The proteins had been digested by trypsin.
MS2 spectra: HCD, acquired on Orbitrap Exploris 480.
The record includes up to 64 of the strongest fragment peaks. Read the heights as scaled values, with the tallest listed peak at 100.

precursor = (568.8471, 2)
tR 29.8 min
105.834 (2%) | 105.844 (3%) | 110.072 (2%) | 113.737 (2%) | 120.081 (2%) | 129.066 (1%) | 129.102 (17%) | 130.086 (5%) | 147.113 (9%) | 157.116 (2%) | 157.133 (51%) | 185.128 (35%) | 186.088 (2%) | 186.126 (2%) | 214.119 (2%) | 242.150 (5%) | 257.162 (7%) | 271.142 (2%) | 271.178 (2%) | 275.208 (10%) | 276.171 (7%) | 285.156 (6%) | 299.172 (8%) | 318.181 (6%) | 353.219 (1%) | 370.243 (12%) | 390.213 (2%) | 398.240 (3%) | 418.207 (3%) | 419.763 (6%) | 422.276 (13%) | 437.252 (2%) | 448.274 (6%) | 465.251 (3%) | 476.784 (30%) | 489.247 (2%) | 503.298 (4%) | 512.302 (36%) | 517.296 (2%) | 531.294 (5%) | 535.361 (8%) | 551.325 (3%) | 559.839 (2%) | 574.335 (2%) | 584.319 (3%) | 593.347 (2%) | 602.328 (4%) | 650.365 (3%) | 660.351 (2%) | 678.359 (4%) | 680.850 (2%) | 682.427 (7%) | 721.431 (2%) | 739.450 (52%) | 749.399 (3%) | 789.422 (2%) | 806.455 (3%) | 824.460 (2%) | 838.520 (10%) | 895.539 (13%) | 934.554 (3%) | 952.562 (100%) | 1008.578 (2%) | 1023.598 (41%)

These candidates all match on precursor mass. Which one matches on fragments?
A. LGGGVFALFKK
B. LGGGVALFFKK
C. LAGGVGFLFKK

Candidate C, LAGGVGFLFKK. In terms of matched b and y ions, the counts are 9 for A, 7 for B and 19 for C.

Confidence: 99%
Explained peaks: y9 (952.562), y6 (739.450), a2 (157.133), y10 (1023.598), y10++ (512.302), b2 (185.128), y9++ (476.784), y1-H2O (129.102), y3 (422.276), y8 (895.539), a5 (370.243), y2 (275.208), y7 (838.520), y1 (147.113), y4 (535.361), b4 (299.172), int. FK (276.171), y5 (682.427), y8++ (448.274), int. AGGV (285.156), y7++ (419.763), int. GFL (318.181), b3 (242.150), y1-NH3 (130.086), b7 (602.328), int. GFLF (465.251), b5 (398.240), b7-H2O (584.319), int. AGG (186.088), a4 (271.178), imm. F (120.081), precursor-H2O++ (559.839), b6-H2O (437.252), int. GGVG (271.142), int. GGV (214.119), a7 (574.335), int. AG (129.066)